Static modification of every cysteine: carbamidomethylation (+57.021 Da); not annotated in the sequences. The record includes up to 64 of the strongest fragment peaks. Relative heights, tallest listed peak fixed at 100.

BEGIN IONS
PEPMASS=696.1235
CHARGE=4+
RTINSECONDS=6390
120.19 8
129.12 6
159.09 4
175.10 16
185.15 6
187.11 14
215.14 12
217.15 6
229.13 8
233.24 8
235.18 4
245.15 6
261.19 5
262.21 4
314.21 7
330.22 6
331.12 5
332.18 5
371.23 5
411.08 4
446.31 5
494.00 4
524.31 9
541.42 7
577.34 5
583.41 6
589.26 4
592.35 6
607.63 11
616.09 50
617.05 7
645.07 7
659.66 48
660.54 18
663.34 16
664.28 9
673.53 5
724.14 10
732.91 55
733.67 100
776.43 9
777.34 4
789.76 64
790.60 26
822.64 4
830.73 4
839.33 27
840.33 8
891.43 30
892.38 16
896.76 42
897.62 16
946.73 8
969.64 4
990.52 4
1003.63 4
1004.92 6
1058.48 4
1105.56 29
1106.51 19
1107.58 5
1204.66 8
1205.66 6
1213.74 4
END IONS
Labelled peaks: y1 +R 175.10 | y4 +PIR 541.42 | y8²⁺ 494.00 | y10²⁺ +PF 616.09 | y13²⁺ +IFS 789.76 | y14²⁺ +V 839.33 | y15²⁺ +D 896.76 | y17²⁺ +DV 1003.63 | b6 592.35 | b7 +A 663.34 | b9 +LD 891.43 | b9²⁺ 446.31 | b10 +V 990.52 | b11 +D 1105.56 | b12 +V 1204.66 | b13²⁺ +I 659.66 | y4-NH3 524.31 | y8-NH3 969.64 | y10-NH3 1213.74 | y12-H2O²⁺ or b14-H2O²⁺ 724.14 | y12²⁺ or b14²⁺ 732.91 | b8 or b15²⁺ 776.43 | immonium F 120.19 | b7 isotope 664.28 | b9 isotope 892.38 | b11 isotope 1106.51 | b12 isotope 1205.66
Candidates:
  KSDFGGALDVDVIFSPFFNALPIRR (99%)
PTMs: none; Calculated mass: 2780.4650 Da; Error: -0.0 ppm; Intensity explained: 58%; Cleavages seen: 12 of 24

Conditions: The specimen is from Mycolicibacterium smegmatis. The sample: material: whole cells; medium: Middlebrook 7H9; time: mid-exponential phase (OD600 0.8); genotype: wild type. Proteolytic enzyme: trypsin. MS/MS acquired on Orbitrap Fusion. MS2 resolution: low (0.5 m/z tolerance).